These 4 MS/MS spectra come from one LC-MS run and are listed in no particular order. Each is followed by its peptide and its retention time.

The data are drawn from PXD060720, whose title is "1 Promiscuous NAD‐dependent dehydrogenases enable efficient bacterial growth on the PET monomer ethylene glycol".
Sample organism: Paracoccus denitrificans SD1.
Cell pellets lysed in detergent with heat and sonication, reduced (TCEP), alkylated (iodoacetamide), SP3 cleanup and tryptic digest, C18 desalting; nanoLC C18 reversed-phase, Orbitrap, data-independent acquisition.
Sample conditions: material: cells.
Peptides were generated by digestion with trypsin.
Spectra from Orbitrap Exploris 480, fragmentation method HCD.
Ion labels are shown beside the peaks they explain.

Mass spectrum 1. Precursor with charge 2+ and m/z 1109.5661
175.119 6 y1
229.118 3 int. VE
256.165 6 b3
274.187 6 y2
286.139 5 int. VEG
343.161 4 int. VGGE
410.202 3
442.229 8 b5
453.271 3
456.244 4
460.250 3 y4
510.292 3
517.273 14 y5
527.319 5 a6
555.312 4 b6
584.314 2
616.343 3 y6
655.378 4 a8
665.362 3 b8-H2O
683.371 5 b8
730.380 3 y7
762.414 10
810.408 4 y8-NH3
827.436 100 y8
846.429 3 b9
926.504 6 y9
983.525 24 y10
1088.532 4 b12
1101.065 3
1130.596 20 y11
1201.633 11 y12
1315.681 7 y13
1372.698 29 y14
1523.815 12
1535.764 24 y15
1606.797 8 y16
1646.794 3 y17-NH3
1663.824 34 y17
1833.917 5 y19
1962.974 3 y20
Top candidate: GVVEGIGAYGNAFGVPNVGGEVR (high)
Retention time: 79.7 min

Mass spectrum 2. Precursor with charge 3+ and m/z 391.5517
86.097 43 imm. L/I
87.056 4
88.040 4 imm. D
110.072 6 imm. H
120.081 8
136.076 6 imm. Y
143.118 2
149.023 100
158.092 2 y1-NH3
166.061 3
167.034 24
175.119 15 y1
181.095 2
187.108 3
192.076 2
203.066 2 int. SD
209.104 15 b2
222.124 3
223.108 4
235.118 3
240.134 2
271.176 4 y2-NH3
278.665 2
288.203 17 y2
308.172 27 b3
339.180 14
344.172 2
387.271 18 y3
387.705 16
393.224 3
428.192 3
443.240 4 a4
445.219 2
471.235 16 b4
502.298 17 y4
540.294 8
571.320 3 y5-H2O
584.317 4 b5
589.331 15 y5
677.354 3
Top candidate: AHVYLSDVLR (high)
Retention time: 50.5 min

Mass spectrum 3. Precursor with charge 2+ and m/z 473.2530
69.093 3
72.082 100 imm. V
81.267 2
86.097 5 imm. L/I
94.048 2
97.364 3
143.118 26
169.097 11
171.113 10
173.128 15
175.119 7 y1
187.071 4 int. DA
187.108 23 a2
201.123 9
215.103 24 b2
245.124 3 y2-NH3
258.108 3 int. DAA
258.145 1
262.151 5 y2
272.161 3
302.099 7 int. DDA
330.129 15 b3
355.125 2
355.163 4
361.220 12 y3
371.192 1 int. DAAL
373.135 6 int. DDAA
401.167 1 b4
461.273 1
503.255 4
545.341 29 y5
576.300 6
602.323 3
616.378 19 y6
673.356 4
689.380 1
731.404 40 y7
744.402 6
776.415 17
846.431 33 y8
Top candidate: VDDAALVSR (high)
Retention time: 23.6 min

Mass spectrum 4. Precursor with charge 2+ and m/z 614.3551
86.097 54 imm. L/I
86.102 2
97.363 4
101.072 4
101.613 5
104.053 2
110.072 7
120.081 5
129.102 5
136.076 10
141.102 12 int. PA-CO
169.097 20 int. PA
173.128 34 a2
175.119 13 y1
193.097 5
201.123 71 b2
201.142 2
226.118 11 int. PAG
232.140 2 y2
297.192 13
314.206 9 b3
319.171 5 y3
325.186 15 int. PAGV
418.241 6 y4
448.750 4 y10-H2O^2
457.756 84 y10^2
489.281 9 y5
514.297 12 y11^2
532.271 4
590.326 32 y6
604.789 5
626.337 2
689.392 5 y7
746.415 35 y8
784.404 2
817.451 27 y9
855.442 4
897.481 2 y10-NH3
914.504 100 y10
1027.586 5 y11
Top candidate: SLLPAGVTAVSGR (high)
Retention time: 56.4 min